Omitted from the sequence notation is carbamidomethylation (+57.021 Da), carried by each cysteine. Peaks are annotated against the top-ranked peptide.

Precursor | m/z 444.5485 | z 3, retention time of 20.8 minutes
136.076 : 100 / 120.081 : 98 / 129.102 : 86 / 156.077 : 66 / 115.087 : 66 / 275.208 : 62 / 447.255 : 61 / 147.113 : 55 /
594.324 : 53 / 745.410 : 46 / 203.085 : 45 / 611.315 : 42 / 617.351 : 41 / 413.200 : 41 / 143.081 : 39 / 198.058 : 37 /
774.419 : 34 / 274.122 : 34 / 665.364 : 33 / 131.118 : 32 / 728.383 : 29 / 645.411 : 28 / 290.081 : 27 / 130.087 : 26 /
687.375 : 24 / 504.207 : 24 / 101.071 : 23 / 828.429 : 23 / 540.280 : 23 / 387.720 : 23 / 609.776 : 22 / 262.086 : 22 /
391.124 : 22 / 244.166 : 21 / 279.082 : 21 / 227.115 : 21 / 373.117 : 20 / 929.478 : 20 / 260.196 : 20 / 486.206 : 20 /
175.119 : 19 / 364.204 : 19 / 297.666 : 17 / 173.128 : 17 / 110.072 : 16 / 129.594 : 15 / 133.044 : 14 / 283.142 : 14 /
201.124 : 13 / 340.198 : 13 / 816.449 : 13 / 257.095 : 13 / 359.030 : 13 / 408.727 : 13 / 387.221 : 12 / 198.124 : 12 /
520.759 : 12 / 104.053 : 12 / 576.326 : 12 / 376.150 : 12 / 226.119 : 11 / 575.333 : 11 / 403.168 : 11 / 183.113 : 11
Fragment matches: 147.113 y1+ +K; 275.208 y2+ +K; 447.255 y4+ +GD; 594.324 y5+ +F; 297.666 y5++; 665.364 y6+ +A; 828.429 y7+ +Y; 929.478 y8+ +T; 609.776 y10++ +CE; 274.122 b2+ +LC; 403.168 b3+ +E; 504.207 b4+ +T; 129.102 y1-H2O+; 130.087 y1-NH3+; 129.594 y2-NH3++; 520.759 y9-H2O++; 486.206 b4-H2O+; 120.081 immonium F; 133.044 immonium C(cam); 136.076 immonium Y
Candidate sequences:
1. LCETYAFGDKK (prob. 99%)
Molecular formula: C59H90N14O19S | Calculated mass: 1330.6227 Da | Mass error: +0.7 ppm | Share of listed intensity explained: 42% | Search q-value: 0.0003 | Organism: Psylliodes chrysocephalus | Neutral mass: 1330.624 Da | Order taken from the database: G8-D9

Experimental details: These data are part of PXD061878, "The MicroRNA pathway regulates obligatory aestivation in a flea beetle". The sample is from Psylliodes chrysocephalus. Sample conditions: material: whole body, adult females (pool of 4). The protease used was trypsin. Mass spectrometer Q Exactive, fragmentation HCD.